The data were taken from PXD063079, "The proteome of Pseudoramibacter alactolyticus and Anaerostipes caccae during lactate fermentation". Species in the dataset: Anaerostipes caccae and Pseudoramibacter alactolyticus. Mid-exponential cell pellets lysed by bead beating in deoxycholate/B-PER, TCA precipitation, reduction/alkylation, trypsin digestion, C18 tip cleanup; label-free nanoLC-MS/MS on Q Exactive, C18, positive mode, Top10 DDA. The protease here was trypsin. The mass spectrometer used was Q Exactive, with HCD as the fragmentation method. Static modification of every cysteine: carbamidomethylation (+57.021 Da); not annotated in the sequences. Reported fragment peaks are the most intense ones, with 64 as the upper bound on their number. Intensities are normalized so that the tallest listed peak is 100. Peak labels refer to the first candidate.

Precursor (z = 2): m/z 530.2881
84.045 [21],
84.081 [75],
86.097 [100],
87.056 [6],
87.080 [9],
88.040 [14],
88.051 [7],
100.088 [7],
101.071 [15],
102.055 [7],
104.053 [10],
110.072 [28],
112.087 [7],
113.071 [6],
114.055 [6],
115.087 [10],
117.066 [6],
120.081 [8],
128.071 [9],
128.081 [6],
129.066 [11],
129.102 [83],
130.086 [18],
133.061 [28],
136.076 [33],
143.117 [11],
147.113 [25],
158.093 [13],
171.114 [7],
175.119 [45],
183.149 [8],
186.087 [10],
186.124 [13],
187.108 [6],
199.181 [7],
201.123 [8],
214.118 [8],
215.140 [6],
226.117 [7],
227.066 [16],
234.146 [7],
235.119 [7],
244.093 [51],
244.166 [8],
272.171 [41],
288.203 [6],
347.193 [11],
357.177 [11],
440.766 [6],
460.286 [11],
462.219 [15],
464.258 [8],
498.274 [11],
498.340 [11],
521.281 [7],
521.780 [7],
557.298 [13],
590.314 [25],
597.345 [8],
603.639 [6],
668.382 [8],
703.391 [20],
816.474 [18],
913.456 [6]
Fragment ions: 147.11 y1, 347.19 y3, 462.22 y4, 590.31 y5, 703.39 y6, 816.47 y7, 244.09 b2, 357.18 b3, 913.46 b8, 129.10 y1-H2O, 130.09 y1-NH3, 464.26 y8-NH3²⁺, 227.07 b2-NH3, 88.04 a1, 521.28 precursor-H2O²⁺, 84.05 imm. E-H2O, 84.08 imm. K-NH3, 86.10 imm. L/I, 101.07 imm. Q, 102.06 imm. E, 521.78 precursor-H2O²⁺ M+1
Best candidate: DQLIKDAEK (almost certain)
Chemical formula: C45H78N12O17 | Calculated mass: 1058.5608 Da | Matched intensity: 53% | Backbone bonds with an ion: 6 of 8 | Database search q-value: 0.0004 | Protein: Butyryl-CoA:acetate CoA-transferase (ANACAC_01149, B0MC58) | Protein positions: 429-437 | Taxon: Anaerostipes caccae | Observed mass: 1058.562 Da | Stretches of unproven order: D1-Q2, A7-E8